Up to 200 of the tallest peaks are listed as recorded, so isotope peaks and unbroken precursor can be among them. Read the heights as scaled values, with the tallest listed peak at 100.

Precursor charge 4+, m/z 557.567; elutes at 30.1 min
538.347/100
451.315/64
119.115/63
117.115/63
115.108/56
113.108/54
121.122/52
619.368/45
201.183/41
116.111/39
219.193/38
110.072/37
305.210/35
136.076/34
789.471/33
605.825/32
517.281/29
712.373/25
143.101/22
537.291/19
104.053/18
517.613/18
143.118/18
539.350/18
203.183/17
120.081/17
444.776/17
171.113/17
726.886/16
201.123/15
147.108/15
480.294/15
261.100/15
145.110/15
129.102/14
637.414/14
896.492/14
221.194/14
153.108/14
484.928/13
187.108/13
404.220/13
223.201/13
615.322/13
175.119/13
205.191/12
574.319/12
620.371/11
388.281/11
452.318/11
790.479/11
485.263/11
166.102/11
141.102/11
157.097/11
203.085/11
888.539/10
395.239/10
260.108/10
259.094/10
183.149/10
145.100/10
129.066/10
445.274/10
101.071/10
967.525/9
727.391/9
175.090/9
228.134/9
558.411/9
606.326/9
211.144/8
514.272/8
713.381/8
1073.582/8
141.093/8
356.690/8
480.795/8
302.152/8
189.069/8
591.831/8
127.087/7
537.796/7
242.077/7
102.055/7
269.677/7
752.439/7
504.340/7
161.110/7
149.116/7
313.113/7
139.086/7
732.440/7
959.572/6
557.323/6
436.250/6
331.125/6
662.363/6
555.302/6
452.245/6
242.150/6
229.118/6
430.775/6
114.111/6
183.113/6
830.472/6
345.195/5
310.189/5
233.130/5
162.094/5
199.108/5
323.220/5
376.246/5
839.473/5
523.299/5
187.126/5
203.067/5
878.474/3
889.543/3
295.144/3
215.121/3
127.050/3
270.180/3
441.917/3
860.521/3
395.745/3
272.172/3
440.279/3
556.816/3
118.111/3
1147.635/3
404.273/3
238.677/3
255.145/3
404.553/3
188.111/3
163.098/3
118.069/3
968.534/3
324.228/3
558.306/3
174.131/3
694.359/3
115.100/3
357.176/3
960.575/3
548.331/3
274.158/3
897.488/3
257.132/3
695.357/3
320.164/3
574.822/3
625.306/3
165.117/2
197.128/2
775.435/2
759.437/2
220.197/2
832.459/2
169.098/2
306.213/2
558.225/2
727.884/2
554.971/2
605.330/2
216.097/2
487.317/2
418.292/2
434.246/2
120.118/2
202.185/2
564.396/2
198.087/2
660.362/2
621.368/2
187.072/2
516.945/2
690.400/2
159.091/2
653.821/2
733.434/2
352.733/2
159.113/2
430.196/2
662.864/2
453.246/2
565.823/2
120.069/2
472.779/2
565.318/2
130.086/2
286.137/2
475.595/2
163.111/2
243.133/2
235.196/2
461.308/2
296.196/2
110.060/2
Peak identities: {"451.32": "y(1) +K[+304.2054]", "538.35": "y(2) +S", "269.68": "y(2)^2", "637.41": "y(3) +V", "752.44": "y(4) +D", "839.47": "y(5) +S", "896.49": "y(6) +G", "967.53": "y(7) +A", "504.34": "b(2) +K[+304.2054]A", "619.37": "b(3) +D", "310.19": "b(3)^2", "789.47": "b(5) +IG", "395.24": "b(5)^2", "888.54": "b(6) +V", "444.78": "b(6)^2", "959.57": "b(7) +A", "480.29": "b(7)^2", "1147.64": "b(9) +MG", "574.32": "b(9)^2", "487.32": "b(2)-NH3", "1073.58": "b(8)-NH3", "565.32": "b(9)-H2O^2", "198.09": "internal-AGS-H2O", "216.10": "internal-AGS", "228.13": "internal-GVA", "242.15": "internal-GIA", "270.18": "internal-IGV", "286.14": "internal-DIG", "302.15": "internal-VAM", "331.13": "internal-AGSD", "357.18": "internal-ADIG", "104.05": "immonium M", "305.21": "whole tag", "113.11": "reporter", "114.11": "reporter", "115.11": "reporter", "116.11": "reporter", "117.12": "reporter", "118.11": "reporter", "119.12": "reporter", "120.12": "reporter", "121.12": "reporter", "306.21": "whole tag 13C", "395.75": "b(5)^2 13C", "445.27": "b(6)^2 13C", "452.32": "y(1) 13C", "480.80": "b(7)^2 13C", "539.35": "y(2) 13C", "565.82": "b(9)-H2O^2 13C", "574.82": "b(9)^2 13C", "620.37": "b(3) 13C", "790.48": "b(5) 13C", "889.54": "b(6) 13C", "897.49": "y(6) 13C", "960.58": "b(7) 13C", "968.53": "y(7) 13C"}
Peptide candidates: {"K[+304.2054]ADIGVAMGIAGSDVSK[+304.2054]": "90%", "[+304.2054]-KADIGVAMGIAGSDVSK[+304.2054]": "10%"}
Same sequence; the site is what is uncertain.
Mods: an iTRAQ 8-plex tag on K1 and an iTRAQ 8-plex tag on K17
Molecular formula: C82[13C]14H167N25[15N]2O30S
Neutral mass: 2226.239 Da
Order not fixed by the main ion series: K1-A2, I4-G5, M8-G9

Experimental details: Enzymatic digestion was performed using trypsin. Spectra from Q Exactive.